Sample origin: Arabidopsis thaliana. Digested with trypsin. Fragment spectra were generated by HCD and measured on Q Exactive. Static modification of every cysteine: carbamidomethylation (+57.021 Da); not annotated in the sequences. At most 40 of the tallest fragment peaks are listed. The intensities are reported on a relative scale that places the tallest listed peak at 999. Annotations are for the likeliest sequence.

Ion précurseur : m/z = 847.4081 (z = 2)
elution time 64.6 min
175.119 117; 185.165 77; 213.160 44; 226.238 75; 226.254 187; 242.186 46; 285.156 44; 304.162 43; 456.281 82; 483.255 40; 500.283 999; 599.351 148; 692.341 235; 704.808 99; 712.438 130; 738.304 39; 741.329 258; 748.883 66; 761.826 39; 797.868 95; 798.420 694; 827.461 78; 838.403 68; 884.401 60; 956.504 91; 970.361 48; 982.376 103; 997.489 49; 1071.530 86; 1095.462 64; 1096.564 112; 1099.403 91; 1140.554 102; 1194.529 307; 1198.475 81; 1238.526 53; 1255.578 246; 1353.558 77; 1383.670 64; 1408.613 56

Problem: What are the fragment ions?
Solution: 175.119 y1, 185.165 a2, 213.160 b2, 242.186 internal LK, 304.162 y2, 456.281 b4, 483.255 y4-NH3, 500.283 y4, 599.351 y5, 692.341 y12-H3PO4^2, 712.438 y6, 738.304 b6, 741.329 y12^2, 748.883 y13-H3PO4^2, 797.868 y13^2, 798.420 parent-H3PO4^2, 827.461 y7, 838.403 parent-H2O^2, 884.401 b8-H3PO4, 956.504 y8, 982.376 b8, 997.489 b9-H3PO4, 1071.530 y9, 1095.462 b9, 1140.554 y10-H3PO4, 1194.529 b10, 1238.526 y10, 1255.578 y11-H3PO4, 1353.558 y11, 1383.670 y12-H3PO4

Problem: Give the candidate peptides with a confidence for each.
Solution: VLKDS[Phospho]DEDLVPVER
Estimated confidence: very strong, 99%

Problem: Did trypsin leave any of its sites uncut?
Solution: 1, namely after K3.

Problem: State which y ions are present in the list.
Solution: y1, y2, y4, y5, y6, y7, y8, y9, y10, y11, y12 and y13.

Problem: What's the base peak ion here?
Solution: The peak at m/z 500.283 is the ion y4, which here means the last 4 residues (PVER), charge 1+.